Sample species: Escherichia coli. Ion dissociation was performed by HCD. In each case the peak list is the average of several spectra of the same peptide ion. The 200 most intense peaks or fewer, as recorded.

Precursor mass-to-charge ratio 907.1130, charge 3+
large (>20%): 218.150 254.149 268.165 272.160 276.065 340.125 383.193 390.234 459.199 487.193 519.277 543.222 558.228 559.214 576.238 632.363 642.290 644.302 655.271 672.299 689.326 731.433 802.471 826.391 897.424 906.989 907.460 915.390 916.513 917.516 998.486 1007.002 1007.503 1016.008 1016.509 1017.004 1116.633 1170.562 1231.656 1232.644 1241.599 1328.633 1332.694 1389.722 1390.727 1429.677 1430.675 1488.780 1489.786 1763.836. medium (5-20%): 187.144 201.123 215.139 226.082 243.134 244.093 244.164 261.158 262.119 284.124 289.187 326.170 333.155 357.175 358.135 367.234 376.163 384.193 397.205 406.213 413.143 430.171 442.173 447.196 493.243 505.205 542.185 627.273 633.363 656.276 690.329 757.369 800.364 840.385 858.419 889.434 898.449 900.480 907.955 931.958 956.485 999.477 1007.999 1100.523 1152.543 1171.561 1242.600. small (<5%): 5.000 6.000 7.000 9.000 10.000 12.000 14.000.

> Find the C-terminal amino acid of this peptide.
Residue: lysine (K).

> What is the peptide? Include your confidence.
ENNFALPAVNC[Carboxymethyl]VGTDSINAVLETAAK [0.99]

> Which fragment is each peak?
y20++ = 1016.008, y20++ iso1 = 1016.509, y9 = 916.513, y14 = 1389.722, y6 = 632.363, y14 iso1 = 1390.727, b6 = 689.326, b6-NH3 = 672.299, y20++ iso2 = 1017.004, y11 = 1116.633, y9 iso1 = 917.516, y12 = 1231.656, y7 = 731.433, y4 = 390.234, b4-H2O = 487.193, PAV internal = 268.165, y3-NH3 = 272.160, y5 = 519.277, y15 = 1488.780, b5-NH3 = 559.214, PAVNC[Carboxymethyl] internal = 543.222, y8 = 802.471, y20-H2O++ iso1 = 1007.503, b5 = 576.238, b3-H2O = 340.125, b5-H2O = 558.228, PAVNC[Carboxymethyl]V internal = 642.290, y20-H2O++ = 1007.002, y17 = 1763.836, y2 = 218.150, y12 iso1 = 1232.644, y15 iso1 = 1489.786, y13 = 1332.694, NC[Carboxymethyl] internal = 276.065, b3 = 358.135, b6 iso1 = 690.329, b4 = 505.205, b2 = 244.093, b9 = 956.485, y18++ = 931.958, NNFA internal = 447.196, NFA internal = 333.155, LE internal = 243.134, y6 iso1 = 633.363, y20-H2O++ iso2 = 1007.999, LE-CO internal = 215.139, y3 = 289.187, NNF internal = 376.163, NF internal = 262.119, y2-NH3 = 201.123, b2-H2O = 226.082, b8-NH3 = 840.385